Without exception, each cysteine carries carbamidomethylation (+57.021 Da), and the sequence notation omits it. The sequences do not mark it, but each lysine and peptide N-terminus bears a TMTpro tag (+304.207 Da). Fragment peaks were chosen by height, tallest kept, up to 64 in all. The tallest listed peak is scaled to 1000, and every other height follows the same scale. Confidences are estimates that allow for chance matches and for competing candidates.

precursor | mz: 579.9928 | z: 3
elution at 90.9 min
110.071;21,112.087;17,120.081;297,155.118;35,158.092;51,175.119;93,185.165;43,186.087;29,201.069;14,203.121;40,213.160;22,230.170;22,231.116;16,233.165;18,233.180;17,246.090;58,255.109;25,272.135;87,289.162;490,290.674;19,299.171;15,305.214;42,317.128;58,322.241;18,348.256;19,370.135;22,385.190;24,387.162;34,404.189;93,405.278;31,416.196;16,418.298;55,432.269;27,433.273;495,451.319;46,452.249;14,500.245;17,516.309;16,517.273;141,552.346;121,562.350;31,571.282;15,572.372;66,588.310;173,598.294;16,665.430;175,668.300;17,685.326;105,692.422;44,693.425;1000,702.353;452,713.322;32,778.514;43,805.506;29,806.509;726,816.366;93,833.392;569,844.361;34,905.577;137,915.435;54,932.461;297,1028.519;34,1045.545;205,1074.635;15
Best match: QFILVMNALDNR
Conf.: almost certain
Not ruled out: none close
Modified residues: only the fixed ones
Formula: C71[13C]7H129N19[15N]2O21S
Error: -0.1 ppm
Bonds covered: 10 of 11
Protein match: SUMO-activating enzyme subunit 2 (Uba2, B1WC32)
Species: Rattus norvegicus
Residues whose order the peaks leave open: F2-I3
Assigned peaks: 112.087 is imm(R-NH3); 120.081 is imm(F); 158.092 is y1-NH3; 175.119 is y1; 185.165 is int(LV-CO); 186.087 is int(NA); 203.121 is int(VM-CO); 213.160 is int(LV); 231.116 is int(VM); 246.090 is int(MN); 272.135 is y2-NH3; 289.162 is y2; 299.171 is int(NAL); 305.214 is intact tag; 317.128 is int(MNA); 387.162 is y3-NH3; 404.189 is y3; 405.278 is a1; 416.196 is int(VMNA); 433.273 is b1; 500.245 is y4-NH3; 517.273 is y4; 552.346 is a2; 571.282 is y5-NH3; 588.310 is y5; 665.430 is a3; 685.326 is y6-NH3; 693.425 is b3; 702.353 is y6; 778.514 is a4; 806.509 is b4; 816.366 is y7-NH3; 833.392 is y7; 905.577 is b5; 915.435 is y8-NH3; 932.461 is y8; 1028.519 is y9-NH3; 1045.545 is y9

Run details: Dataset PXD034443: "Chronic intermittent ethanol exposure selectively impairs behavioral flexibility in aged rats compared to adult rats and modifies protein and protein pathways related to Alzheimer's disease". The sample material stems from Rattus norvegicus. Experimental condition: material: hippocampus; time: aged (70 weeks old at start); tmt mix: ethanol gavage and water gavage rats; fraction: 18. The protease here was trypsin. Note that the instrument was Q Exactive HF.